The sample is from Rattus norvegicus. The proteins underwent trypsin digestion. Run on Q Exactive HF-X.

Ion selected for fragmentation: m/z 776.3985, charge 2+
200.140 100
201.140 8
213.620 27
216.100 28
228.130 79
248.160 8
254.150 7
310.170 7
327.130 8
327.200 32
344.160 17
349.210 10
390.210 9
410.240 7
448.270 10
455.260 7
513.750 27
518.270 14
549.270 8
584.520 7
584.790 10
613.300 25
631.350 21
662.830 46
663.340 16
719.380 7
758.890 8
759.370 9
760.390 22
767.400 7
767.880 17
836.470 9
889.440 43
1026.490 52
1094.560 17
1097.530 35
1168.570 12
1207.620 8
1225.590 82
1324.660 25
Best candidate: NLVGAAHEELQQSR
Probability correct: 0.99
Alternative assignments: none close
Mods: none
Termini: one end was not made by the enzyme
Order not fixed by the main ion series: Q12-R14
Fragment ions:
200.140 → a2
228.130 → b2
310.170 → b3-NH3
327.200 → b3
390.210 → y3
455.260 → b5
513.750 → y8++
518.270 → y4
549.270 → y9++
584.790 → y10++
613.300 → y11++
631.350 → y5
662.830 → y12++
719.380 → y13++
760.390 → y6
767.400 → precursor-H2O++
767.880 → precursor-NH3++
889.440 → y7
1026.490 → y8
1097.530 → y9
1168.570 → y10
1225.590 → y11
1324.660 → y12